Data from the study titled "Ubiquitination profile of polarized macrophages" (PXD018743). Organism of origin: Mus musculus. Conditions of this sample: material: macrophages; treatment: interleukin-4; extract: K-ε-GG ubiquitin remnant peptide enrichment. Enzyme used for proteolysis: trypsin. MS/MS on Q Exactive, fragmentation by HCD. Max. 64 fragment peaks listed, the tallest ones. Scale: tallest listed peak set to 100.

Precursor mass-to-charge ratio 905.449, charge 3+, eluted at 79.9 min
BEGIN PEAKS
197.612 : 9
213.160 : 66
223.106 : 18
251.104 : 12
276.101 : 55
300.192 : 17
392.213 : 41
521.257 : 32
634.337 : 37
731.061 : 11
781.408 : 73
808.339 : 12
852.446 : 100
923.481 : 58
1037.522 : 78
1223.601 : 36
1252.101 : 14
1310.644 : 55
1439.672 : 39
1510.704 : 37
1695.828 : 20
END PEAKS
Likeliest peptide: VISYEEGK(gg)ALAESWNAAFLESSAK, confident
Chemical formula: C121H184N30O41
Share of listed intensity explained: 85%
Protein's organism: Mus musculus
Observed mass: 2713.325 Da
Order not shown by the fragments: V1-I2, Y4-L10, S21-K24
Annotation: b2 (213.160); int(SY-CO) (223.106); int(SY) (251.104); b3 (300.192); y4 (392.213); y5 (521.257); y6 (634.337); y7 (781.408); y8 (852.446); y9 (923.481); y10 (1037.522); y11 (1223.601); y12 (1310.644); y13 (1439.672); y14 (1510.704)